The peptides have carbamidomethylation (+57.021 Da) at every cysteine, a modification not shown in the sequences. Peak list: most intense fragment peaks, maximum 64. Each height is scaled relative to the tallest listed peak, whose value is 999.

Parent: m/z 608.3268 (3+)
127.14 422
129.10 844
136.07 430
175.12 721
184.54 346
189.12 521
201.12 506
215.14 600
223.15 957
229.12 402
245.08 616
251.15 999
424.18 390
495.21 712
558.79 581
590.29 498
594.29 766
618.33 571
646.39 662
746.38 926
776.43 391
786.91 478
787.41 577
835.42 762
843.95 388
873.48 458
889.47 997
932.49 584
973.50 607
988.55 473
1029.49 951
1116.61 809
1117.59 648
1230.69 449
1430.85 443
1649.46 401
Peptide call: HLDEVIGAVNEKETLR
Match confidence: 99%
Theoretical neutral mass: 1821.9585 Da | Share of listed intensity explained: 57% | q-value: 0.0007 | Species: Caenorhabditis elegans | Precursor neutral mass: 1821.959 Da
Fragment assignments: 175.12: y1 +R; 646.39: y5; 889.47: y7 +NE; 988.55: y8 +V; 1116.61: y10 +GA; 558.79: y10++; 786.91: y14++; 251.15: b2 +HL; 495.21: b4 +DE; 594.29: b5 +V; 835.42: b8 +IGA; 746.38: b7-H2O; 223.15: a2; 201.12: internal LD-CO; 215.14: internal TL; 229.12: internal LD; 245.08: internal DE; 787.41: y14++ iso1

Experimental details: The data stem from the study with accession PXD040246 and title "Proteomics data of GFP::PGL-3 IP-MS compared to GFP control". The analysed material came from Caenorhabditis elegans. Recorded for this sample: material: embryos; treatment: heat stress (26 °C); extract: GFP-Trap immunoprecipitation. Digestion was done with trypsin. The instrument was Orbitrap Exploris 480, and the fragmentation method was HCD.